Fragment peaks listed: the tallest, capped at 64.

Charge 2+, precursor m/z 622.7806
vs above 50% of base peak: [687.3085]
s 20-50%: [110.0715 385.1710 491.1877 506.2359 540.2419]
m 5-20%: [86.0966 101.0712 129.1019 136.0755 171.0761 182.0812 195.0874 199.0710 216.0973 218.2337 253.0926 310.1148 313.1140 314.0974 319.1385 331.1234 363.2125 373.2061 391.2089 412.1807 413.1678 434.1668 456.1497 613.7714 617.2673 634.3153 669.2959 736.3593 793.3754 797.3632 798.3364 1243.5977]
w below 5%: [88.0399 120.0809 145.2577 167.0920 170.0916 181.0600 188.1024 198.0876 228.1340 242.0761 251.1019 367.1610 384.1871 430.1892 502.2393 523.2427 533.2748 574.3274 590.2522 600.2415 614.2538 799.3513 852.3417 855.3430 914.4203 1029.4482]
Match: QSDVQPVGHDY
Confidence: 99%
Alternative assignments: none
PTMs: none
Calculated mass: 1243.5469 Da
Intensity explained: 72%
Bond coverage: 8 of 10
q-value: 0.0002
Protein match: Zinc finger RNA-binding protein (ZFR, Q96KR1)
Residues: 558-568
Organism: Homo sapiens
Neutral mass: 1243.547 Da
Residues the ladder does not order: Q1-S2, H9-D10
Marked peaks: y1 +Y 182.08, y3 +HD 434.17, y4 +G 491.19, y5 +V 590.25, y6 +P 687.31, y8 +VQ 914.42, y9 +D 1029.45, b2 +QS 216.10, b3 +D 331.12, b4 +V 430.19, y6-H2O 669.30, y7-H2O 797.36, y7-NH3 798.34, y9-H2O++ 506.24, b2-H2O 198.09, b2-NH3 199.07, b3-H2O 313.11, b3-NH3 314.10, b4-H2O 412.18, b4-NH3 413.17, b5-H2O 540.24, b7-H2O 736.36, b8-H2O 793.38, b10-H2O++ 523.24, a1 101.07, a2 188.10, precursor-H2O++ 613.77, internal GH-CO 167.09, internal GH 195.09, internal VQ 228.13, internal HD 253.09, internal GHD 310.11, internal PVGH 391.21, immonium D 88.04, immonium H 110.07, immonium Y 136.08

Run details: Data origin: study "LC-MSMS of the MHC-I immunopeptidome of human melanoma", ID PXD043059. Material from Homo sapiens was analysed. Experimental condition: extract: MHC class I immunoprecipitated peptides. Protease digestion: not performed. Mass spectrometer used: orbitrap.